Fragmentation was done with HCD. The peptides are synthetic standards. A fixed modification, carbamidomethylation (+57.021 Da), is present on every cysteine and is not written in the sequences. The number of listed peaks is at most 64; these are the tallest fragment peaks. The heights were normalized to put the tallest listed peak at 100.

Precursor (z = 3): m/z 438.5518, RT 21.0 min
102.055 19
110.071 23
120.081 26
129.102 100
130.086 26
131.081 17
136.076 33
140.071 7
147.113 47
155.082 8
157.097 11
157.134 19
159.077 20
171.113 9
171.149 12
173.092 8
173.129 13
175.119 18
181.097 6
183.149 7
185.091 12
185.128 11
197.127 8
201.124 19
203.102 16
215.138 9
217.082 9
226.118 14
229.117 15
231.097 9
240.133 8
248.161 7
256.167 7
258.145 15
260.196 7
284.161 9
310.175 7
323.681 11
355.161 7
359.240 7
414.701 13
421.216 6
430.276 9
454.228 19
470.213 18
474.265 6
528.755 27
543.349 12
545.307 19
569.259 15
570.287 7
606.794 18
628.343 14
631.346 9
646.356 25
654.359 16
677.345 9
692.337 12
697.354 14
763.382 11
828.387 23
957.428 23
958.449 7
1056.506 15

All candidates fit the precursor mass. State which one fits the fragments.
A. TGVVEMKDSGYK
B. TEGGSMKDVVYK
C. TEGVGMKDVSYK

A. Totals of matched b and y ions: 13 for A, 4 for B and 4 for C.

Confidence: 99%
Assignments: 129.102 = y(1)-H2O, 147.113 = y(1), 136.076 = Y immonium, 528.755 = y(9)^2+, 130.086 = y(1)-NH3, 957.428 = y(8), 828.387 = y(7), 159.077 = b(2), 454.228 = y(4), 102.055 = E immonium, 606.794 = y(11)^2+, 470.213 = y(8)-H2O^2+, 131.081 = a(2), 569.259 = y(5), 258.145 = b(3), 1056.506 = y(9), 697.354 = y(6), 414.701 = y(7)^2+, 240.133 = b(3)-H2O, 310.175 = y(2), 256.167 = int(GVV)